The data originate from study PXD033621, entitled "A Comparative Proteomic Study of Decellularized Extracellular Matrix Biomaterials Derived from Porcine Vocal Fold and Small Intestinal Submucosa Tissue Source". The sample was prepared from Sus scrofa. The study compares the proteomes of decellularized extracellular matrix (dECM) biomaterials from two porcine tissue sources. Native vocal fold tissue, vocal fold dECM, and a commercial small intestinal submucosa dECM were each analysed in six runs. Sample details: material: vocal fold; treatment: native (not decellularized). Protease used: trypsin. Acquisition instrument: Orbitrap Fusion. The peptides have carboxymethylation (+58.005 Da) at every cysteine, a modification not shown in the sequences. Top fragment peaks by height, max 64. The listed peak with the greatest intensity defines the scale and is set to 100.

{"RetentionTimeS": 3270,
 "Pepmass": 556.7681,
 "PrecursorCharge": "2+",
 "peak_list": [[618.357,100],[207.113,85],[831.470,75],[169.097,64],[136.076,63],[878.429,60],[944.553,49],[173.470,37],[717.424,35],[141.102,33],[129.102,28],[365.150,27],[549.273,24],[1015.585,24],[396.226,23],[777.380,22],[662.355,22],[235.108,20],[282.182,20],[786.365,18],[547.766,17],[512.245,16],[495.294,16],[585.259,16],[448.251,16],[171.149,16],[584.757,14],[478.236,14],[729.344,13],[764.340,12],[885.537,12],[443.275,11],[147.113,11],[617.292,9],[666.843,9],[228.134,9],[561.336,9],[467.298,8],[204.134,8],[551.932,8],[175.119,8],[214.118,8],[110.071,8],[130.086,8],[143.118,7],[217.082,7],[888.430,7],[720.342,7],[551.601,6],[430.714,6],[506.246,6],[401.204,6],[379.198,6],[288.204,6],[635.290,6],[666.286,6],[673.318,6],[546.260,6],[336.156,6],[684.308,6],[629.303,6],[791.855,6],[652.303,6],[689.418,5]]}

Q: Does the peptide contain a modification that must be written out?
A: The answer is no.

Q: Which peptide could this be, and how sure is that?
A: AYTDLAICGK (99%)

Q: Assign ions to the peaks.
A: 147.11 -> y1 +K, 204.13 -> y2 +G, 365.15 -> y3 +C, 478.24 -> y4 +I, 549.27 -> y5 +A, 662.36 -> y6 +L, 777.38 -> y7 +D, 878.43 -> y8 +T, 235.11 -> b2 +AY, 336.16 -> b3 +T, 129.10 -> y1-18, 130.09 -> y1-17, 430.71 -> y8-18(2+), 512.25 -> y9-18(2+), 546.26 -> b5-18, 617.29 -> b6-18, 207.11 -> a2, 547.77 -> parent-18(2+), 401.20 -> int(TDLA), 136.08 -> immonium Y

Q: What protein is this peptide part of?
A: Carnitine O-acetyltransferase (CRAT, A0A287A2X3), residues 624 to 633 (shared; other genes: 4).

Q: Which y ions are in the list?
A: y1, y2, y3, y4, y5, y6, y7 and y8.

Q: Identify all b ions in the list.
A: b2 and b3.

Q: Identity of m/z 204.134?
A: The peak at m/z 204.134 is y2: the last 2 residues (GK), charge 1+.